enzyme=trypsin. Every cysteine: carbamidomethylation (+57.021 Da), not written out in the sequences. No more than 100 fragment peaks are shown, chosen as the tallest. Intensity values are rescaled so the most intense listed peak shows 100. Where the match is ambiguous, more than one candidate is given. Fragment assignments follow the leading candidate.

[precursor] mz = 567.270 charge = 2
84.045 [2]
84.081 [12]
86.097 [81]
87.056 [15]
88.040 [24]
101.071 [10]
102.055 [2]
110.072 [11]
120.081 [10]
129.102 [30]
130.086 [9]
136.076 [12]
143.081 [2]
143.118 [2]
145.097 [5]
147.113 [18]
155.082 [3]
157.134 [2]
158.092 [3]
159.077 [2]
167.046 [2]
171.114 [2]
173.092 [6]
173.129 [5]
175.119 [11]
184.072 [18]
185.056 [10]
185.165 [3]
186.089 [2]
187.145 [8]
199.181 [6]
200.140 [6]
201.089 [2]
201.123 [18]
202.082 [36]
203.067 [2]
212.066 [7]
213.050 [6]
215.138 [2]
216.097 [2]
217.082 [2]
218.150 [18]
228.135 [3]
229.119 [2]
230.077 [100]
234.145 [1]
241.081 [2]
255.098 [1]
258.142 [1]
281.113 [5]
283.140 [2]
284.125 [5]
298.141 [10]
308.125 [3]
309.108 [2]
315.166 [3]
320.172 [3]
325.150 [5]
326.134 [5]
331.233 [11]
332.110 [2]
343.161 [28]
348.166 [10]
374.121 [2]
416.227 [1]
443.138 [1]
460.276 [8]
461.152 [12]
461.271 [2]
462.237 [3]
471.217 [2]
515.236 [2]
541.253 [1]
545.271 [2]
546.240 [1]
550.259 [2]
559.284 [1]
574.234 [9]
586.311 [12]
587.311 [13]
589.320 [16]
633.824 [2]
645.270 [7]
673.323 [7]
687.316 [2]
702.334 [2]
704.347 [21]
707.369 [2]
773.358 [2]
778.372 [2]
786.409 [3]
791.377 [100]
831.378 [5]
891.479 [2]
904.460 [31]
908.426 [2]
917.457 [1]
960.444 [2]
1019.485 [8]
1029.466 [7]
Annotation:
147.113	y1
218.150	y2
331.233	y3
460.276	y4
589.320	y5
704.347	y6
791.377	y7
904.460	y8
1019.485	y9
230.077	b2
343.161	b3
129.102	y1-H2O
130.086	y1-NH3
200.140	y2-H2O
201.123	y2-NH3
687.316	y6-NH3
773.358	y7-H2O
212.066	b2-H2O
213.050	b2-NH3
325.150	b3-H2O
326.134	b3-NH3
87.056	a1
202.082	a2
315.166	a3
185.056	int(SD-H2O)
203.067	int(SD)
229.119	int(DI)
332.110	int(SDE)
374.121	int(DEE)
461.152	int(SDEE)
84.045	imm E-H2O
84.081	imm K-NH3
86.097	imm L/I
88.040	imm D
102.055	imm E
Best candidate: NDISDEELAK (99%)
Chemical formula: C46H76N12O21; Theoretical neutral mass: 1132.5248 Da; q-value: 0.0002